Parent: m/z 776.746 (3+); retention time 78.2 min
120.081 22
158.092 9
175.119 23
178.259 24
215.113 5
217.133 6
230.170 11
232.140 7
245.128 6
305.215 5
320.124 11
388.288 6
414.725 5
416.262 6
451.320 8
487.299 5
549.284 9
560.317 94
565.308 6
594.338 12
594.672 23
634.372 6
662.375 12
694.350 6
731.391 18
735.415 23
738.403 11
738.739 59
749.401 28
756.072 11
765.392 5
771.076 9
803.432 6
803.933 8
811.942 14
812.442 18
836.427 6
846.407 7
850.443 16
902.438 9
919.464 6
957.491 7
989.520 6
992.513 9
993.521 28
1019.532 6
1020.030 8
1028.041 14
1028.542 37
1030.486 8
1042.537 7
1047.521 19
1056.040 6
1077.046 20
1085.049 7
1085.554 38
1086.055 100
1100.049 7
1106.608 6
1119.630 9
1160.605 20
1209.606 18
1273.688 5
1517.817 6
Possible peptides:
#1 DGFIDK[+304.2071]NDLRDTFAALGR - 99%
Chemical formula: C96[13C]7H163N27[15N]2O32; Calculated monoisotopic mass: 2327.2194 Da; Share of listed intensity explained: 33%; Backbone bonds with an ion: 11 of 17; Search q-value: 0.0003; From protein: Myosin regulatory light chain 2, ventricular/cardiac muscle isoform (Myl2, P51667); Protein positions: 41-58; Taxon: Mus musculus
Ions assigned: y(1) 175.12 | y(2) 232.14 | y(4) 416.26 | y(5) 487.30 | y(6) 634.37 | y(7) 735.42 | y(8) 850.44 | y(10) 1119.63 | y(10)++ 560.32 | y(17)+++ 738.40 | b(3) 320.12 | b(8) 1209.61 | b(15)++ 992.51 | y(1)-NH3 158.09 | y(2)-NH3 215.11 | y(9)-NH3 989.52 | b(10)-NH3++ 731.39 | prec-NH3+++ 771.08 | int DK[+304.2071]N 662.38 | Imm-F 120.08 | cleaved tag 305.22

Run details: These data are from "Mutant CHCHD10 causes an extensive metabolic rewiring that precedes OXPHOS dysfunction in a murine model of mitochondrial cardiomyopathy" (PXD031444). The sample originates from Mus musculus. Sample details: material: heart. Proteins were digested with trypsin. Spectra were acquired by HCD fragmentation; the instrument was Orbitrap Fusion Lumos.